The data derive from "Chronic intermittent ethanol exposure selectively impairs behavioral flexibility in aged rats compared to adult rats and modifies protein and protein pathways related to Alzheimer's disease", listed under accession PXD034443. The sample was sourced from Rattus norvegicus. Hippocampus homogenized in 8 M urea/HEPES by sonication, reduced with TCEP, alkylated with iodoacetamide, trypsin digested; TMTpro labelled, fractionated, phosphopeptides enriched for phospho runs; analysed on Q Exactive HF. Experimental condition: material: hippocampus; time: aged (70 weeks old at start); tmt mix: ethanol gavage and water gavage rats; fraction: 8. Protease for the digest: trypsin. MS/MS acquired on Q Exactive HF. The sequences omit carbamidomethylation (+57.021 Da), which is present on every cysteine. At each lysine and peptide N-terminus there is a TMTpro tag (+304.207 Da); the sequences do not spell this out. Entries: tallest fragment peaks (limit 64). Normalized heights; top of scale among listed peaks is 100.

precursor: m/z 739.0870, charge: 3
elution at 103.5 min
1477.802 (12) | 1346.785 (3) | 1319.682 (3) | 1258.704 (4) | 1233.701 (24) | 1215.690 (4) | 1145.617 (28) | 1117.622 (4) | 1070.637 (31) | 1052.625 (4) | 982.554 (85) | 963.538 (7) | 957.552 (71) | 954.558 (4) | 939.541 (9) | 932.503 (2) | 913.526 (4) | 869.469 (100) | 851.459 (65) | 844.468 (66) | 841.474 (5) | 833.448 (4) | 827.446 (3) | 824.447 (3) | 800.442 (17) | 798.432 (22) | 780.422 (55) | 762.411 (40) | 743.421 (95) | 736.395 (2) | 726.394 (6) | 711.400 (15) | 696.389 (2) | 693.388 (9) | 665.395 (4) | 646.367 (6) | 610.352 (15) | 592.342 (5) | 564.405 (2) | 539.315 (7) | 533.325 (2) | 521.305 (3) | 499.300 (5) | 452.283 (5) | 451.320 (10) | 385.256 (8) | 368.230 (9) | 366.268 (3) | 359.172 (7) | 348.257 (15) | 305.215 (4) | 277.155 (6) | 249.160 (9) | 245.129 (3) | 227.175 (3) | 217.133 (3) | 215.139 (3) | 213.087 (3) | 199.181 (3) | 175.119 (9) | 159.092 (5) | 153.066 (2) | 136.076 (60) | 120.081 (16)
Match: FSATSALYILTPFNPIR (favoured) or FSATSALYILTPFNPLR (outside chance)
Explained peaks (best match):
F immonium: 120.081
Y immonium: 136.076
y1: 175.119
internal-IL-28: 199.181
internal-LT: 215.139
internal-PF-28: 217.133
internal-IL: 227.175
internal-PF: 245.129
internal-LY-28: 249.160
internal-LY: 277.155
tag ion: 305.215
internal-PFN: 359.172
y3-17: 368.230
y3: 385.256
b1: 452.283
y4: 499.300
b2-18: 521.305
b2: 539.315
b3-18: 592.342
b3: 610.352
y5: 646.367
b4-18: 693.388
b4: 711.400
y6-17: 726.394
y6: 743.421
b5-18: 780.422
b5: 798.432
y7-17: 827.446
a6: 841.474
y7: 844.468
b6-18: 851.459
b6: 869.469
y8-18: 939.541
a7: 954.558
y8: 957.552
b7: 982.554
y9-18: 1052.625
y9: 1070.637
a8: 1117.622
b8: 1145.617
y10-18: 1215.690
y10: 1233.701
b9: 1258.704
y11: 1346.785